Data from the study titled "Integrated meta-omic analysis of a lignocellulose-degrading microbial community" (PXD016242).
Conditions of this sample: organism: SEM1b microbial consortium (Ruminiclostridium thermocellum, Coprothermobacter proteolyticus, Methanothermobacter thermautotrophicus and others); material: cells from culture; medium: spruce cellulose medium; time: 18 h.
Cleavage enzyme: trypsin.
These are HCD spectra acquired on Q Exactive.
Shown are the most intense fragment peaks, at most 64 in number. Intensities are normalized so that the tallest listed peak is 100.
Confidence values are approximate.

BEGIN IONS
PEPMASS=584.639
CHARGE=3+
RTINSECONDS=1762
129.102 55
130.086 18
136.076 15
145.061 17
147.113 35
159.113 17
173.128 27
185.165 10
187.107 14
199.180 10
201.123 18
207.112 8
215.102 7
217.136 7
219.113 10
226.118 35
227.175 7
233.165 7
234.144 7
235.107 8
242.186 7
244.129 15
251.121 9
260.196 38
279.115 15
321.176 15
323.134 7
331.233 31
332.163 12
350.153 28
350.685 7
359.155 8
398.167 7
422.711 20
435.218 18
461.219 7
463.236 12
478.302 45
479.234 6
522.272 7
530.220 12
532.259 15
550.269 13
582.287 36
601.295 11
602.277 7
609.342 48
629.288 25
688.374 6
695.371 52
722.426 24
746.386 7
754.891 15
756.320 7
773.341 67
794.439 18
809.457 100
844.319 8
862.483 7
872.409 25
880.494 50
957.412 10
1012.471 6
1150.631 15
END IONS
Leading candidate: GSVDDKGNVASLMFALK
Conf.: secure, 99%
Monoisotopic mass: 1750.8924 Da | Cleavages seen: 13 of 16 | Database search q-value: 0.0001 | From protein: Succinyl-diaminopimelate desuccinylase (COPRO5265_1515, B5Y693) | Position in protein: 100-116 | Organism: Coprothermobacter proteolyticus | Neutral mass: 1750.895 Da | Residues whose order the peaks leave open: G1-S2, D5-K6, G7-N8
Marked peaks:
129.10 y1-H2O
130.09 y1-NH3
145.06 b2
147.11 y1
159.11 int SV-CO
173.13 int SL-CO
187.11 int SV
201.12 int SL
215.10 int VD
219.11 int FA
226.12 b3-H2O
242.19 y2-H2O
244.13 b3
251.12 int MF-CO
260.20 y2
279.12 int MF
331.23 y3
332.16 int SLM
350.15 int MFA
359.16 b4
463.24 int LMFA
478.30 y4
479.23 int SLMF
602.28 b6
609.34 y5
629.29 b13-NH3^2
688.37 y13-H2O^2
722.43 y6
754.89 y14^2
756.32 b8-NH3
773.34 b8
809.46 y7
862.48 y8-H2O
872.41 b9
880.49 y8
1012.47 b11-H2O
1150.63 y11
Apparently also in the isolation window: YAFM(ox)GGSNLVIFNSSK [z=3] - y2 234.14, b2 235.11, y3 321.18, y4 435.22, y5 582.29, y6 695.37, y7 794.44, b9 957.41